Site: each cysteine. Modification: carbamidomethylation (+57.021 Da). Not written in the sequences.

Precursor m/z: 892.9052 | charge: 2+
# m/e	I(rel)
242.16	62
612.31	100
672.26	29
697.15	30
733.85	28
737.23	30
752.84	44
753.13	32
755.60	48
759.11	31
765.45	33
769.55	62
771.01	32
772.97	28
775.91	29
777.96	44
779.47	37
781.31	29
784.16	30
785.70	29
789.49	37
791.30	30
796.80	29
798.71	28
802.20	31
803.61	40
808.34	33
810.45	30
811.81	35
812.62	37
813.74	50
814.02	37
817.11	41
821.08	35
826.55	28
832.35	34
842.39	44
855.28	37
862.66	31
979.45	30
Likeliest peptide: TSGETTQTHTEPTGDSK(+8)
Estimated confidence: 55%
Precursor neutral mass: 1783.796 Da
Ions assigned: 242.16 is y2 | 612.31 is y6 | 842.39 is y8 | 979.45 is y9

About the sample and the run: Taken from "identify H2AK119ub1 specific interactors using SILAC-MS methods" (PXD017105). Sample source (organism): Homo sapiens. SILAC-labelled 293T nuclear extract; pull-down with biotinylated H2A or H2AK119ub1 mononucleosomes on streptavidin beads; light and heavy eluates combined, in-gel digested; nano-LC-MS/MS on Easy nLC 1000 with Q Exactive. Experimental condition: strain: HEK293T; material: nuclear extract pull-down; extract: mononucleosome pull-down, in-gel digest; bait: H2AK119ub1 mononucleosome and unmodified H2A mononucleosome mixed. The protease here was trypsin. MS/MS on Q Exactive, fragmentation by HCD.